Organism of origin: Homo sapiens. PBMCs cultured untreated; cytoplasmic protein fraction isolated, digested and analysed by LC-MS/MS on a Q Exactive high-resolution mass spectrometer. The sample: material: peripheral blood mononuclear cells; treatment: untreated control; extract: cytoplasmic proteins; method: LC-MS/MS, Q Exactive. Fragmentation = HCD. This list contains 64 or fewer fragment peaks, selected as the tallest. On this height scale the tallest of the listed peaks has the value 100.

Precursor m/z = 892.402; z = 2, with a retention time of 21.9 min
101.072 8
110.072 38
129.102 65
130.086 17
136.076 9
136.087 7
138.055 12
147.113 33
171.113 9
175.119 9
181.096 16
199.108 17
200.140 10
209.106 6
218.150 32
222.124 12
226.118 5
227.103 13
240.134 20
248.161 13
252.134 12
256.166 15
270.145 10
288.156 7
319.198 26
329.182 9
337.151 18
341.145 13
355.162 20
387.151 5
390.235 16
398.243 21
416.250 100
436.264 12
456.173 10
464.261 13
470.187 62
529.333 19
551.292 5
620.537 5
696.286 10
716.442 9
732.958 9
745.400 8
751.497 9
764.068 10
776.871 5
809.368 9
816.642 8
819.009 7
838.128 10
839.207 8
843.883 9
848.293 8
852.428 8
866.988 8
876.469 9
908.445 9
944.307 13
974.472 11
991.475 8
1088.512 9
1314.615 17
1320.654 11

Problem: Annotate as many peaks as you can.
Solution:
416.250	y(4)
129.102	y(1)-H2O
470.187	b(4)
147.113	y(1)
218.150	y(2)
319.198	y(3)
398.243	y(4)-H2O
240.134	b(2)
355.162	b(3)
529.333	y(5)
337.151	b(3)-H2O
130.086	y(1)-NH3
1314.615	y(12)
199.108	internal-PT
181.096	internal-PT-H2O
227.103	internal-PE
341.145	internal-PEN
252.134	internal-PTA-H2O
222.124	b(2)-H2O
974.472	y(9)
696.286	b(6)
456.173	internal-DPEN
200.140	y(2)-H2O
270.145	internal-PTA
1088.512	y(10)
171.113	internal-PT-CO
745.400	y(7)
101.072	imm. Q

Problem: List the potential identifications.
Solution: (-17.03)-QKDDPENDNSELPTAK [very strong, 99%]